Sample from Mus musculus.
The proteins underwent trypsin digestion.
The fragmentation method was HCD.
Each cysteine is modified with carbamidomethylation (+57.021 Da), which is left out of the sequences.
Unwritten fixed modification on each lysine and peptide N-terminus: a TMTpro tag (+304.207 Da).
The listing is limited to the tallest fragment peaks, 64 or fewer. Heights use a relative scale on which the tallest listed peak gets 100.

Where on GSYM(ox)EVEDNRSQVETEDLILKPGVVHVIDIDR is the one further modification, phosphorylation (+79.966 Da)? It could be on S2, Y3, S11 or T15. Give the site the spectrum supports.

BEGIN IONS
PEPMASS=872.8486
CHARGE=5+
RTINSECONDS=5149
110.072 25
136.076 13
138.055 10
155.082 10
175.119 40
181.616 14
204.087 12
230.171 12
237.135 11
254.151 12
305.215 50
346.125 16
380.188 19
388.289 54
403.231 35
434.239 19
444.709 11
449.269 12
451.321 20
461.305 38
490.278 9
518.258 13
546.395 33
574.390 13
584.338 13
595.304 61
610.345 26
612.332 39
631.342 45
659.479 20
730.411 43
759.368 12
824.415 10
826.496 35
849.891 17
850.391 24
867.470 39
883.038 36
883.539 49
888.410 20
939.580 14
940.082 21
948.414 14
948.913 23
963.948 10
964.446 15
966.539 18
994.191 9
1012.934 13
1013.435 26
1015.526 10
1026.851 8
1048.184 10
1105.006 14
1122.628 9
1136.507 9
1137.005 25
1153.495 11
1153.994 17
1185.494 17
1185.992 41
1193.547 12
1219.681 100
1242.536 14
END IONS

The ion evidence from b13^2+ at 948.414 and b14^2+ at 1012.934 matches a modified S11 and not a modification on T15. b3 at 612.332, b4 at 759.368 and b5 at 888.410 can be matched with the modification on S11, but not with it on Y3. Ion evidence (b3 at 612.332, b4 at 759.368 and b5 at 888.410) fits S11, not S2. The site of modification is S11; the peptide is GSYM(ox)EVEDNRS(ph)QVETEDLILKPGVVHVIDIDR.

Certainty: 99%
Fragment ions: y1 (175.12), y3 (403.23), y4 (518.26), y5 (631.34), y6 (730.41), y7 (867.47), y7^2+ (434.24), y8 (966.54), y10 (1122.63), y11 (1219.68), y11^2+ (610.35), y12^2+ (826.50), y13^2+ (883.04), y14^2+ (939.58), b2 (449.27), b3 (612.33), b4 (759.37), b5 (888.41), b13^2+ (948.41), b14^2+ (1012.93), b17^2+ (1185.49), b5-CH4SO (824.42), b12-H3PO4^2+ (849.89), b14-H3PO4^2+ (963.95), b17-H3PO4^2+ (1136.51), a3 (584.34), internal PG (155.08), internal VH (237.14), internal PGV (254.15), internal TED (346.13), internal PGVVH (490.28), internal LK (546.40), internal ILK (659.48), imm H (110.07), imm Y (136.08), cleaved tag (305.22), b12-H3PO4^2+ isotope (850.39), y13^2+ isotope (883.54), y14^2+ isotope (940.08), b13^2+ isotope (948.91), b14-H3PO4^2+ isotope (964.45), b14^2+ isotope (1013.44), b17^2+ isotope (1185.99)